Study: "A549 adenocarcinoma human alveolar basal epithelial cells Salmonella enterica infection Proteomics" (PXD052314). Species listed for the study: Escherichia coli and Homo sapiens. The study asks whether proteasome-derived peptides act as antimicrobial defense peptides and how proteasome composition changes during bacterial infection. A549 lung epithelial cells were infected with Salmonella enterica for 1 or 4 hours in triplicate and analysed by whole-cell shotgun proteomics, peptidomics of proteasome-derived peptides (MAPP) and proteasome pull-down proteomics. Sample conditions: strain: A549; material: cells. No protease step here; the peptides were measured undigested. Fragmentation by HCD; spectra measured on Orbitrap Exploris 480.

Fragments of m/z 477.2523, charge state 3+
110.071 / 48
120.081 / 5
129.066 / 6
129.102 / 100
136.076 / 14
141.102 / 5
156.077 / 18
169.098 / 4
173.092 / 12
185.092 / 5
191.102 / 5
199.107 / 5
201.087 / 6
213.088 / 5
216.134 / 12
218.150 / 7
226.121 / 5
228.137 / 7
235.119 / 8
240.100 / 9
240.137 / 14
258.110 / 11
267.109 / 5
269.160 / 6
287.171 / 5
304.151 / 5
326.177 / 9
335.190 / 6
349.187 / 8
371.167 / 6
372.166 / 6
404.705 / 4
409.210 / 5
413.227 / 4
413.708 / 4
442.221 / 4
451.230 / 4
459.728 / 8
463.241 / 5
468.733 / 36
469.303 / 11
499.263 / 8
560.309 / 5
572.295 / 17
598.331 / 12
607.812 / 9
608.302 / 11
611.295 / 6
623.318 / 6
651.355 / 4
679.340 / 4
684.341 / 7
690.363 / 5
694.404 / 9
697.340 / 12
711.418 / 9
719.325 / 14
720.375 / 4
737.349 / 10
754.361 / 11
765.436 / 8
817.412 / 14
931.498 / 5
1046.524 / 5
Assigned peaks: 156.08 y1, 371.17 y3, 499.26 y4, 598.33 y5, 711.42 y6, 1046.52 y9, 572.30 y10++, 607.81 y11++, 216.13 b2, 287.17 b3, 931.50 b9, 267.11 y2-NH3, 199.11 b2-NH3, 269.16 b3-H2O, 110.07 imm H, 136.08 imm Y
First choice: SKAPDGYIVKSQH
Estimated probability: 0.99
Mods: none; Calculated monoisotopic mass: 1428.7361 Da; Backbone bonds with an ion: 8 of 12; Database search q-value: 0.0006; Protein's organism: Homo sapiens; Order not shown by the fragments: S1-K2, D5-Y7, S11-Q12